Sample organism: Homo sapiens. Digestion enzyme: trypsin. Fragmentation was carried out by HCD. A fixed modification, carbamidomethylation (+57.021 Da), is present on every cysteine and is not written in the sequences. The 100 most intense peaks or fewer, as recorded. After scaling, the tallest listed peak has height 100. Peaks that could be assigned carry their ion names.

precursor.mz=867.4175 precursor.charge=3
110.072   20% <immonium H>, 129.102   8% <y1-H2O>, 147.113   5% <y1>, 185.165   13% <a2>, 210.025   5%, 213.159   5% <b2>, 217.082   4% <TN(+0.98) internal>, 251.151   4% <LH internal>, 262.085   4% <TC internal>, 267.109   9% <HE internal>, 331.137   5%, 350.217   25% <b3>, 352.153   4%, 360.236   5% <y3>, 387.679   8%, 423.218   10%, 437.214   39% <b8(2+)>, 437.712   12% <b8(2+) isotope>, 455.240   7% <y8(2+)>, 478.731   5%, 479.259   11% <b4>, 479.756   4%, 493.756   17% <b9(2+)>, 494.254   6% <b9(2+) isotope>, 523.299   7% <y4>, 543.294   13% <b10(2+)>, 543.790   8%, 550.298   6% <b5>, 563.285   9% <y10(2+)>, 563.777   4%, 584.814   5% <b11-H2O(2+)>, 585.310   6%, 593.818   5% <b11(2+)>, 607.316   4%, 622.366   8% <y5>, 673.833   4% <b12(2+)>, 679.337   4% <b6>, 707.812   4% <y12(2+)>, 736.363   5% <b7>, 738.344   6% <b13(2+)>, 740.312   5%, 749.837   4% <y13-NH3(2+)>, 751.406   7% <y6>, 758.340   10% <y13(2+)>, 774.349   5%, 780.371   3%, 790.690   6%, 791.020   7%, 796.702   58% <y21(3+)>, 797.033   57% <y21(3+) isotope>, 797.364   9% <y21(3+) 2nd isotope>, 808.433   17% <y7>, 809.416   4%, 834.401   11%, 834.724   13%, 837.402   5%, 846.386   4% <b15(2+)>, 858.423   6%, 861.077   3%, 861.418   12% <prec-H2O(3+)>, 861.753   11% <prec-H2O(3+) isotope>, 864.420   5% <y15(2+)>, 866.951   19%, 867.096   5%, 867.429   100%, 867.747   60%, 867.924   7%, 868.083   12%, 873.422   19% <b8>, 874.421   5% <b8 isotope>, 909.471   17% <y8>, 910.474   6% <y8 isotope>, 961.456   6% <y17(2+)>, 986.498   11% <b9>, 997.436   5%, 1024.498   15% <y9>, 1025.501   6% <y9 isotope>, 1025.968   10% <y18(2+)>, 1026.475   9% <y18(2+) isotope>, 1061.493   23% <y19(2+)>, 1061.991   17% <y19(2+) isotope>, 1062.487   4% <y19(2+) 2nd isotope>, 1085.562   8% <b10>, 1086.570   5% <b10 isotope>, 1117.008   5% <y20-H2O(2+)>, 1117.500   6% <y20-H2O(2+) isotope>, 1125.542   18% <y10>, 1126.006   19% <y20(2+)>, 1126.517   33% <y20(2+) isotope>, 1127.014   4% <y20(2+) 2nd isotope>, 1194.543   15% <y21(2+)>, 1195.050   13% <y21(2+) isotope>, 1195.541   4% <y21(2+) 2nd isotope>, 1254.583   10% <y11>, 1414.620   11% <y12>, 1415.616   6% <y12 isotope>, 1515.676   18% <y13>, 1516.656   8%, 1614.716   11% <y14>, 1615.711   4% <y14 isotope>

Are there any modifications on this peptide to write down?
Yes. What should be reported: deamidation on N15.

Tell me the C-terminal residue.
Lysine (K)

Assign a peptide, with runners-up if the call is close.
VLHEAEGHIVTCETN(+0.98)TGEVYRGK (confidence 99%)